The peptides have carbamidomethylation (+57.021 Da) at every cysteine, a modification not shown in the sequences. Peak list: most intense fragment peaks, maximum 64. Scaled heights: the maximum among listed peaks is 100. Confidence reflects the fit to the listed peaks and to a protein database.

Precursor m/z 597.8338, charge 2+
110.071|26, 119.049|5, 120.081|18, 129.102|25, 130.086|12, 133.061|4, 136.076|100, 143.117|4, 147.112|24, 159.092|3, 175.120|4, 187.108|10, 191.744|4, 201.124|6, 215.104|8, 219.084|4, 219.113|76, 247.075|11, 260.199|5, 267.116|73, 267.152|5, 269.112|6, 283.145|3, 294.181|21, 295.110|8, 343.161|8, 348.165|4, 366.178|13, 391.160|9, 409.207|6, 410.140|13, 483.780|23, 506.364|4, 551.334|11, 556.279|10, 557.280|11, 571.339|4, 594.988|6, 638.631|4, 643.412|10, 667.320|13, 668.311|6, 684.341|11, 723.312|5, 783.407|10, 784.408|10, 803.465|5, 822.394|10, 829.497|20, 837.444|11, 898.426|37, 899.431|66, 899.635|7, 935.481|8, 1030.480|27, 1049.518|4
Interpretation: DLHWGNVLLK (very strong, 99%)
Elemental formula: C56H87N15O14
Monoisotopic mass: 1193.6557 Da
Mass error: -2.2 ppm
Protein match: Serine/threonine-protein kinase haspin (HASPIN, Q8TF76)
Species: Homo sapiens
Precursor neutral mass: 1193.653 Da
Order not shown by the fragments: D1-L2, G5-N6
Fragment annotation:
mz,ion
110.071,imm(H)
129.102,y1-H2O
130.086,y1-NH3
147.112,y1
159.092,imm(W)
201.124,a2
260.199,y2
348.165,b3-H2O
366.178,b3
483.780,y8++
643.412,y6
723.312,b6
822.394,b7
829.497,y7
935.481,b8

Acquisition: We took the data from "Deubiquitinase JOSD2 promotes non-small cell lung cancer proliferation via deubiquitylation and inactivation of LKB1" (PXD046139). Organism: Homo sapiens. Sample conditions: material: cell lysate affinity pull-down. Digestion protease: trypsin. Instrument: Q Exactive Plus (fragmentation by HCD).